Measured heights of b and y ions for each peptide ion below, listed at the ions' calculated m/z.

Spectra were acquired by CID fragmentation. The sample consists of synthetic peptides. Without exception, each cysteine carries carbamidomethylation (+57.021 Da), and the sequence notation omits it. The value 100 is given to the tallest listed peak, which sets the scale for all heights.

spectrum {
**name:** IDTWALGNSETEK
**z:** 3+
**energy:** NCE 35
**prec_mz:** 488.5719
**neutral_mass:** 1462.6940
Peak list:
138.581, 1 = y2²⁺ / 147.113, 6 = y1 / 189.105, 1 = y3²⁺ / 229.118, 20 = b2 / 253.626, 1 = y4²⁺
276.155, 4 = y2 / 297.142, 8 = y5²⁺ / 330.166, 7 = b3 / 354.164, 9 = y6²⁺ / 377.203, 6 = y3
382.675, 27 = y7²⁺ / 439.217, 26 = y8²⁺ / 474.735, 30 = y9²⁺ / 506.246, 7 = y4 / 516.245, 7 = b4
567.775, 11 = y10²⁺ / 587.282, 100 = b5 / 593.278, 31 = y5 / 618.299, 25 = y11²⁺ / 675.812, 25 = y12²⁺
700.366, 34 = b6 / 707.321, 12 = y6 / 757.388, 8 = b7 / 764.342, 30 = y7 / 871.431, 3 = b8
877.426, 8 = y8 / 1188.553, 1 = b11
}

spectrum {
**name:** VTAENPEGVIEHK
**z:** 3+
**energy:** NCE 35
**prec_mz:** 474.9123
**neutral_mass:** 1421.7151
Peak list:
142.589, 1 = y2²⁺ / 147.113, 1 = y1 / 201.123, 14 = b2 / 207.111, 1 = y3²⁺ / 263.653, 1 = y4²⁺
272.160, 1 = b3 / 284.172, 1 = y2 / 313.187, 1 = y5²⁺ / 341.698, 2 = y6²⁺ / 401.203, 1 = b4
413.214, 1 = y3 / 454.745, 5 = y8²⁺ / 511.767, 8 = y9²⁺ / 515.246, 1 = b5 / 526.298, 3 = y4
576.288, 5 = y10²⁺ / 611.807, 100 = y11²⁺ / 612.299, 89 = b6 / 625.367, 1 = y5 / 638.812, 1 = b12²⁺
662.331, 58 = y12²⁺ / 682.388, 5 = y6 / 741.341, 1 = b7 / 798.363, 1 = b8 / 811.431, 1 = y7
897.431, 1 = b9 / 908.484, 2 = y8 / 1010.515, 1 = b10 / 1022.527, 1 = y9 / 1139.558, 1 = b11
1151.569, 1 = y10
}

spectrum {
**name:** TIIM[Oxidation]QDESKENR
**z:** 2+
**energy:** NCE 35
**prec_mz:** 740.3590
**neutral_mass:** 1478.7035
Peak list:
215.139, 6 = b2 / 289.162, 16 = y2 / 328.223, 6 = b3 / 418.204, 8 = y3 / 439.204, 3 = y7²⁺
475.258, 5 = b4 / 503.233, 2 = y8²⁺ / 546.299, 8 = y4 / 576.751, 25 = y9²⁺ / 596.282, 2 = b10²⁺
603.317, 2 = b5 / 633.293, 100 = y10²⁺ / 633.331, 100 = y5 / 653.303, 5 = b11²⁺ / 689.835, 4 = y11²⁺
718.344, 43 = b6 / 762.374, 25 = y6 / 847.387, 5 = b7 / 877.401, 14 = y7 / 934.419, 3 = b8
1005.460, 22 = y8 / 1062.514, 4 = b9 / 1152.495, 16 = y9 / 1191.556, 10 = b10 / 1265.579, 8 = y10
1305.599, 3 = b11
}

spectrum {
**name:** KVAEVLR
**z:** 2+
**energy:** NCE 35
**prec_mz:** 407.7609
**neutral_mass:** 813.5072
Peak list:
175.119, 5 = y1 / 228.171, 7 = b2 / 264.163, 1 = b5²⁺ / 288.203, 5 = y2 / 294.179, 1 = y5²⁺
299.208, 2 = b3 / 320.705, 1 = b6²⁺ / 343.713, 1 = y6²⁺ / 387.271, 9 = y3 / 428.250, 1 = b4
516.314, 9 = y4 / 527.319, 1 = b5 / 587.351, 100 = y5 / 640.403, 4 = b6 / 686.420, 72 = y6
}

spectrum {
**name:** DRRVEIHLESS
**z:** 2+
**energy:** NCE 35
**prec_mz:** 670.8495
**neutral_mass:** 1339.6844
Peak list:
193.082, 1 = y2 / 272.135, 1 = b2 / 322.124, 1 = y3 / 328.677, 2 = b5²⁺ / 343.179, 1 = y6²⁺
385.219, 1 = b6²⁺ / 428.236, 3 = b3 / 435.209, 1 = y4 / 453.749, 12 = b7²⁺ / 457.235, 1 = y8²⁺
510.291, 11 = b8²⁺ / 527.305, 3 = b4 / 535.285, 3 = y9²⁺ / 572.267, 12 = y5 / 574.812, 54 = b9²⁺
613.336, 100 = y10²⁺ / 618.328, 48 = b10²⁺ / 656.347, 10 = b5 / 685.352, 5 = y6 / 769.432, 4 = b6
814.394, 2 = y7 / 906.490, 1 = b7 / 913.463, 3 = y8 / 1019.574, 1 = b8 / 1069.564, 3 = y9
1148.617, 2 = b9 / 1225.665, 1 = y10 / 1235.649, 1 = b10
}

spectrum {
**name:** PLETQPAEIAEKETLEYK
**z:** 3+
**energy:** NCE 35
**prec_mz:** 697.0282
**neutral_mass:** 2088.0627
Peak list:
211.144, 3 = b2 / 220.113, 1 = y3²⁺ / 310.176, 8 = y2 / 327.179, 1 = y5²⁺ / 340.187, 5 = b3
439.219, 1 = y3 / 441.234, 2 = b4 / 455.748, 2 = y7²⁺ / 552.303, 3 = y4 / 555.787, 2 = y9²⁺
569.293, 8 = b5 / 612.330, 8 = y10²⁺ / 653.350, 4 = y5 / 654.346, 5 = b12²⁺ / 666.346, 4 = b6
676.851, 4 = y11²⁺ / 712.369, 2 = y12²⁺ / 718.867, 1 = b13²⁺ / 737.383, 1 = b7 / 760.896, 46 = y13²⁺
769.391, 2 = b14²⁺ / 782.393, 5 = y6 / 824.925, 8 = y14²⁺ / 866.425, 6 = b8 / 875.449, 39 = y15²⁺
890.454, 6 = b16²⁺ / 910.488, 3 = y7 / 939.970, 100 = y16²⁺ / 971.986, 2 = b17²⁺ / 979.509, 3 = b9
996.512, 26 = y17²⁺ / 1039.531, 3 = y8 / 1050.547, 1 = b10 / 1110.568, 3 = y9 / 1179.589, 2 = b11
1223.652, 1 = y10 / 1352.694, 1 = y11 / 1423.731, 1 = y12 / 1436.727, 1 = b13 / 1520.784, 2 = y13
1537.774, 1 = b14
}

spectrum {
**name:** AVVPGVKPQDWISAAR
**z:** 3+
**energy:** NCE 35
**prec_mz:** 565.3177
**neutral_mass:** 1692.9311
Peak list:
171.113, 2 = b2 / 175.119, 1 = y1 / 246.156, 1 = y2 / 259.158, 1 = y5²⁺ / 270.181, 9 = b3
317.193, 1 = y3 / 326.213, 1 = b7²⁺ / 352.198, 1 = y6²⁺ / 367.234, 1 = b4 / 404.225, 2 = y4
424.255, 1 = b5 / 473.741, 1 = y8²⁺ / 496.282, 1 = b10²⁺ / 517.309, 1 = y5 / 522.267, 1 = y9²⁺
523.324, 1 = b6 / 586.315, 1 = y10²⁺ / 589.322, 1 = b11²⁺ / 635.849, 1 = y11²⁺ / 645.864, 2 = b12²⁺
651.419, 1 = b7 / 664.359, 1 = y12²⁺ / 689.380, 1 = b13²⁺ / 703.389, 1 = y6 / 712.886, 100 = y13²⁺
762.420, 6 = y14²⁺ / 811.954, 1 = y15²⁺ / 818.416, 1 = y7 / 876.530, 1 = b9 / 946.474, 1 = y8
991.557, 1 = b10 / 1043.527, 1 = y9 / 1177.636, 1 = b11
}

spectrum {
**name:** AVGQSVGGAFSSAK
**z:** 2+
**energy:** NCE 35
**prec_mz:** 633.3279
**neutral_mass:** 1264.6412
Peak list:
218.150, 3 = y2 / 228.134, 3 = b3 / 305.182, 8 = y3 / 334.174, 1 = y7²⁺ / 356.193, 8 = b4
392.214, 10 = y4 / 412.219, 1 = y9²⁺ / 443.225, 6 = b5 / 455.735, 1 = y10²⁺ / 519.764, 4 = y11²⁺
539.282, 31 = y5 / 542.293, 18 = b6 / 548.275, 34 = y12²⁺ / 597.809, 6 = y13²⁺ / 599.315, 5 = b7
610.320, 13 = y6 / 656.336, 5 = b8 / 667.341, 19 = y7 / 724.362, 100 = y8 / 727.373, 6 = b9
823.431, 27 = y9 / 874.442, 6 = b10 / 910.463, 43 = y10 / 961.474, 6 = b11 / 1038.521, 3 = y11
1048.506, 5 = b12 / 1095.543, 17 = y12 / 1119.543, 4 = b13
}

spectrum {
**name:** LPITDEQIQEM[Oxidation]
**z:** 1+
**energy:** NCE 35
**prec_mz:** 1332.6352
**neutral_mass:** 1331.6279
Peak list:
423.154, 3 = y3 / 425.276, 1 = b4 / 536.238, 5 = y4 / 540.303, 7 = b5 / 664.297, 9 = y5
669.345, 9 = b6 / 793.340, 5 = y6 / 797.404, 66 = b7 / 908.367, 7 = y7 / 910.488, 86 = b8
1009.414, 8 = y8 / 1038.547, 62 = b9 / 1122.498, 4 = y9 / 1167.589, 100 = b10 / 1219.551, 6 = y10
}

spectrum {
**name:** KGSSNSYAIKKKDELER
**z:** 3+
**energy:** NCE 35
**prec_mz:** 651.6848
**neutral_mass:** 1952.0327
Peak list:
186.124, 1 = b2 / 209.126, 1 = y3²⁺ / 237.619, 1 = b5²⁺ / 273.156, 1 = b3 / 281.135, 1 = b6²⁺
304.162, 1 = y2 / 331.161, 1 = y5²⁺ / 360.188, 1 = b4 / 395.209, 1 = y6²⁺ / 398.185, 1 = b8²⁺
417.246, 4 = y3 / 454.727, 1 = b9²⁺ / 459.256, 12 = y7²⁺ / 474.231, 1 = b5 / 518.775, 1 = b10²⁺
523.304, 6 = y8²⁺ / 546.288, 17 = y4 / 561.263, 2 = b6 / 579.846, 2 = y9²⁺ / 582.822, 14 = b11²⁺
615.364, 3 = y10²⁺ / 646.870, 1 = b12²⁺ / 661.315, 15 = y5 / 696.896, 4 = y11²⁺ / 704.383, 14 = b13²⁺
724.326, 2 = b7 / 740.412, 4 = y12²⁺ / 768.904, 4 = b14²⁺ / 789.410, 31 = y6 / 795.363, 6 = b8
797.433, 5 = y13²⁺ / 825.446, 2 = b15²⁺ / 840.949, 7 = y14²⁺ / 884.465, 15 = y15²⁺ / 889.968, 15 = b16²⁺
908.447, 16 = b9 / 912.976, 100 = y16²⁺ / 917.505, 21 = y7 / 1036.542, 11 = b10 / 1045.600, 5 = y8
1158.684, 1 = y9 / 1164.637, 1 = b11 / 1229.721, 1 = y10 / 1392.785, 1 = y11 / 1479.817, 1 = y12
1593.859, 1 = y13
}

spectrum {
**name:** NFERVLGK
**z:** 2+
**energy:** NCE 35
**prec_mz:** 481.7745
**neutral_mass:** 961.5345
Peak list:
147.113, 7 = y1 / 204.134, 37 = y2 / 262.119, 19 = b2 / 274.135, 1 = b4²⁺ / 286.698, 4 = y5²⁺
317.218, 22 = y3 / 323.669, 1 = b5²⁺ / 351.219, 6 = y6²⁺ / 380.211, 2 = b6²⁺ / 391.161, 14 = b3
408.722, 3 = b7²⁺ / 416.287, 17 = y4 / 424.753, 77 = y7²⁺ / 547.262, 13 = b4 / 572.388, 40 = y5
646.331, 29 = b5 / 701.430, 86 = y6 / 759.415, 100 = b6 / 816.436, 51 = b7 / 848.499, 5 = y7
}

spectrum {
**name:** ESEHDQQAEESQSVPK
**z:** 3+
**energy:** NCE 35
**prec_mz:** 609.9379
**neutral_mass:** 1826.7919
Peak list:
217.082, 1 = b2 / 242.095, 1 = b4²⁺ / 244.166, 83 = y2 / 279.666, 1 = y5²⁺ / 323.182, 1 = y6²⁺
343.234, 14 = y3 / 346.124, 1 = b3 / 387.703, 4 = y7²⁺ / 427.667, 12 = b7²⁺ / 430.266, 15 = y4
452.225, 6 = y8²⁺ / 463.186, 30 = b8²⁺ / 483.183, 1 = b4 / 487.743, 9 = y9²⁺ / 527.707, 44 = b9²⁺
551.772, 2 = y10²⁺ / 558.325, 12 = y5 / 592.229, 39 = b10²⁺ / 598.210, 32 = b5 / 615.802, 1 = y11²⁺
635.745, 11 = b11²⁺ / 645.357, 38 = y6 / 673.315, 1 = y12²⁺ / 699.774, 11 = b12²⁺ / 726.269, 8 = b6
741.845, 1 = y13²⁺ / 743.290, 32 = b13²⁺ / 774.399, 100 = y7 / 792.824, 100 = b14²⁺ / 806.366, 1 = y14²⁺
841.350, 7 = b15²⁺ / 849.882, 2 = y15²⁺ / 854.328, 5 = b7 / 903.442, 33 = y8 / 925.365, 9 = b8
974.479, 13 = y9 / 1054.407, 4 = b9 / 1102.537, 1 = y10 / 1183.450, 2 = b10 / 1270.482, 1 = b11
}